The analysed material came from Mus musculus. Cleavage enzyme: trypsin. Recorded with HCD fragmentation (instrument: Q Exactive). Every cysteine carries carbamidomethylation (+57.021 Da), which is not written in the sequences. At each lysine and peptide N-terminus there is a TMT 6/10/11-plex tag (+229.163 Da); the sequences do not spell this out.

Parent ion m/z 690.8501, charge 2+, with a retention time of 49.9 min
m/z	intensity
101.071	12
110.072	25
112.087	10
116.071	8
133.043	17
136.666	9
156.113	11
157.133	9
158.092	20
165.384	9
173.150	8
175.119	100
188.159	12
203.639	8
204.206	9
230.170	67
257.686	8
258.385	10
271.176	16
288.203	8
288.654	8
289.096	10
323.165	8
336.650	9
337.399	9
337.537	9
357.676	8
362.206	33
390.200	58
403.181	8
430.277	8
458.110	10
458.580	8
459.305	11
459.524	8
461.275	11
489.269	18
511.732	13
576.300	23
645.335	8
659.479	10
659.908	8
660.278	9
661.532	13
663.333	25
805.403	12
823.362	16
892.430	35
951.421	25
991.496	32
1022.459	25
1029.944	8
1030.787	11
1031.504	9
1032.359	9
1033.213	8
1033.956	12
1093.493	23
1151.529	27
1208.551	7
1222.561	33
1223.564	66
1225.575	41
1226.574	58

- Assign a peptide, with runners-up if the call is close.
  - CVSSCQAALR (confidence 0.99)

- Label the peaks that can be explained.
  101.07 = imm. Q | 112.09 = imm. R-NH3 | 133.04 = imm. C(cam) | 158.09 = y1-NH3 | 175.12 = y1 | 230.17 = tag ion | 271.18 = y2-NH3 | 288.20 = y2 | 289.10 = CQ internal | 362.21 = a1 | 390.20 = b1 | 430.28 = y4 | 461.28 = a2 | 489.27 = b2 | 576.30 = b3 | 663.33 = b4 | 805.40 = y7 | 823.36 = b5 | 892.43 = y8 | 951.42 = b6 | 991.50 = y9 | 1022.46 = b7 | 1093.49 = b8

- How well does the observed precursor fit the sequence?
  Calculated m/z 690.8499 implies an error of +0.3 ppm.